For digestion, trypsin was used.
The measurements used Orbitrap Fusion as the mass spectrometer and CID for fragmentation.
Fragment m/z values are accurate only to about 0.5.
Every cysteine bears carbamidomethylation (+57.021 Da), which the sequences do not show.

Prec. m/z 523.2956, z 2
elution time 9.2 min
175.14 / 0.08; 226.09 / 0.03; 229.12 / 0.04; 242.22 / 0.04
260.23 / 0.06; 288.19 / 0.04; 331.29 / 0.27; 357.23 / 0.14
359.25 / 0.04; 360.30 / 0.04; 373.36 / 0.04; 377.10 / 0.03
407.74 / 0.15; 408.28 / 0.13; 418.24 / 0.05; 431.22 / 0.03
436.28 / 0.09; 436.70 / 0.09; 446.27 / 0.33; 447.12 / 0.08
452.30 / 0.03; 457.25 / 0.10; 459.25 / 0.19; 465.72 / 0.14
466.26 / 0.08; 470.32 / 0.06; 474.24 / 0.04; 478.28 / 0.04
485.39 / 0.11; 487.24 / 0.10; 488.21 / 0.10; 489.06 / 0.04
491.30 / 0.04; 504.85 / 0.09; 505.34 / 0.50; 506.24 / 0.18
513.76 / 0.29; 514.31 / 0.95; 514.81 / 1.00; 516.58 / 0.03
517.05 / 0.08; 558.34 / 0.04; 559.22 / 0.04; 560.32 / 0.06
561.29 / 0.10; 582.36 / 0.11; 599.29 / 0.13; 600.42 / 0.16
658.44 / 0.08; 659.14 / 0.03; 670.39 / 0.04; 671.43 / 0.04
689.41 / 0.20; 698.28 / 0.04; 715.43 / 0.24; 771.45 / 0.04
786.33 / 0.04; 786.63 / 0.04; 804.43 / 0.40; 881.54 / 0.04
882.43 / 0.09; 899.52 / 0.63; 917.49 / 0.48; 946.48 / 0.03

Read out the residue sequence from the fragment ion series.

The precursor's neutral mass is 1044.577 Da, given m/z 523.2956 and charge 2+.

Starting from water plus a proton (19.018), the y series reads from the C-terminus:
y2 260.23: +241.21 = a gap consistent with K/Q + L/I
y3 331.29: +71.06 = A
y4 446.27: +114.98 = D
y5 561.29: +115.02 = D
y6 689.41: +128.12 = K/Q
y7 804.43: +115.02 = D
y8 917.49: +113.06 = L/I
What is left from the last y ion to MH+: 128.09 = K/Q

b-ion ladder, read starting at the N-terminus, from a single proton (1.007):
b ion 357.23: +356.22 = an open gap
b ion 485.39: +128.16 = K/Q
b ion 600.42: +115.03 = D
b ion 715.43: +115.01 = D
b ion 899.52: +184.09 = a gap consistent with A + L/I, or P + S
From: last b ion; to: whole peptide (MH+ - H2O); difference: 128.05 = K/Q

Between the cleavages of b 899.52 and y 260.23, by the precursor mass: 113.16 = L/I

The sequence assigned to this spectrum is KLDKDDAIK, and its computed mass is 1044.582 Da. The masses do not tell L from I or K from Q, so that choice is not read from the ladders.

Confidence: 99%
Assigned peaks:
- 260.23: y2
- 331.29: y3
- 446.27: y4
- 561.29: y5
- 689.41: y6
- 804.43: y7
- 917.49: y8
- 459.25: y8²⁺
- 357.23: b3
- 485.39: b4
- 600.42: b5
- 715.43: b6
- 899.52: b8
- 582.36: b5-H2O
- 698.28: b6-NH3
- 881.54: b8-H2O
- 882.43: b8-NH3
- 514.31: parent-H2O²⁺
- 447.12: y4+i